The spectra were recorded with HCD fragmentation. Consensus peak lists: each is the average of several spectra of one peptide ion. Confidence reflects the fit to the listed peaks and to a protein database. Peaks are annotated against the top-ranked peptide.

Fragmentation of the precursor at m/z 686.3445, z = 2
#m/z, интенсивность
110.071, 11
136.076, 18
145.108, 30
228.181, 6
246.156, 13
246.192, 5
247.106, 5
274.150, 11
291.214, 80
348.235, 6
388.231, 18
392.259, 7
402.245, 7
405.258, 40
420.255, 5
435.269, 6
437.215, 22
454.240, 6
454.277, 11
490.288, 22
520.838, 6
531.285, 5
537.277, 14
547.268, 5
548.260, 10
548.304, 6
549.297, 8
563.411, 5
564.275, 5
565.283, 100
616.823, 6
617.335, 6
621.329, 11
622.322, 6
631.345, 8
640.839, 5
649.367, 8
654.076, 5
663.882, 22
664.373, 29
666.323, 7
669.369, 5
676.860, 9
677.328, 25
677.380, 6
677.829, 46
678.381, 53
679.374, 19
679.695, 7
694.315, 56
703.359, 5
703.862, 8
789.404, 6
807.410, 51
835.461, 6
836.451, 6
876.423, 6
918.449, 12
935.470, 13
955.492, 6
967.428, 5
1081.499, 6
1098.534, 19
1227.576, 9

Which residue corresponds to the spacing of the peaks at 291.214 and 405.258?
Taking the difference yields 114.044, in agreement with asparagine (N), residue mass 114.043.

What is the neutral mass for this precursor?
1370.674 Da, from (m/z − 1.00728) × 2.

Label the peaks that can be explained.
y1 291.214; y2 405.258; y4 678.381; y6 935.470; y7 1098.534; b1 274.150; b2 437.215; b4 694.315; b5 807.410; b6 967.428; y2-NH3 388.231; y6-NH3 918.449; b3-H2O 547.268; a1 246.156; a3 537.277; a4 666.323; precursor-H2O²⁺ 677.328; precursor-NH3²⁺ 677.829; imm. Y 136.076; cleaved tag 145.108; y4 M+1 679.374

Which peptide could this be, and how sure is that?
[iTRAQ4plex]-EYQELC[Carbamidomethyl]NK[iTRAQ4plex]
How sure: 0.99

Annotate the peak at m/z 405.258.
For m/z 405.258, the assignment is y2: the last 2 residues (NK), charge 1+.

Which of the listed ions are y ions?
y1, y2, y4, y6 and y7.